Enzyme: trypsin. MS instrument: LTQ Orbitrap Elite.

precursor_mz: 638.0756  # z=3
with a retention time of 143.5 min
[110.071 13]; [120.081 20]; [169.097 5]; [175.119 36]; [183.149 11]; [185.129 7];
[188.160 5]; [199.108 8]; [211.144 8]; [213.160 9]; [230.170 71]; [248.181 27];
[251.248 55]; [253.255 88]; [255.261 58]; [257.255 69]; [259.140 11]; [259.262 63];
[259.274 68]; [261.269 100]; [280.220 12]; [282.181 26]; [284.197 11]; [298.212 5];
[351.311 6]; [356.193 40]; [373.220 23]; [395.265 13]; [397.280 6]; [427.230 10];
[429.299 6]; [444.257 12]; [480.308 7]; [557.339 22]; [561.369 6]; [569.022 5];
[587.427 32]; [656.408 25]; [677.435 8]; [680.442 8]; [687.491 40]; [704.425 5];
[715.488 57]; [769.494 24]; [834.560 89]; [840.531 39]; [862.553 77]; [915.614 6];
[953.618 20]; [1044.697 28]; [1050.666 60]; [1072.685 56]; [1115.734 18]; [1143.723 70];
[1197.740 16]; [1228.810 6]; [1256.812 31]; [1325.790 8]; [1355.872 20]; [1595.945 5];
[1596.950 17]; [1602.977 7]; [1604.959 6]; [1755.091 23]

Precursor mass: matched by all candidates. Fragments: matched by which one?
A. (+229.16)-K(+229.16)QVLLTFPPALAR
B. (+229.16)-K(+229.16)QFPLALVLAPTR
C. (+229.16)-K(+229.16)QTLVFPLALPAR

Candidate B.

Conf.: 0.99
Matched peaks: 175.119 y1+, 373.220 y3+, 444.257 y4+, 557.339 y5+, 656.408 y6+, 769.494 y7+, 840.531 y8+, 953.618 y9+, 1050.666 y10+, 1197.740 y11+, 1325.790 y12+, 587.427 b1+, 715.488 b2+, 862.553 b3+, 480.308 b4++, 1072.685 b5+, 1143.723 b6+, 1256.812 b7+, 1355.872 b8+, 259.140 y2-NH3+, 356.193 y3-NH3+, 427.230 y4-NH3+, 687.491 a2+, 834.560 a3+, 1044.697 a5+, 1115.734 a6+, 1228.810 a7+, 169.097 internal AP, 183.149 internal PL-CO, 185.129 internal LA, 199.108 internal PT, 211.144 internal PL, 213.160 internal LV, 282.181 internal PLA, 284.197 internal ALV, 298.212 internal LAL, 395.265 internal PLAL, 397.280 internal LALV, 120.081 Imm-F, 230.170 intact tag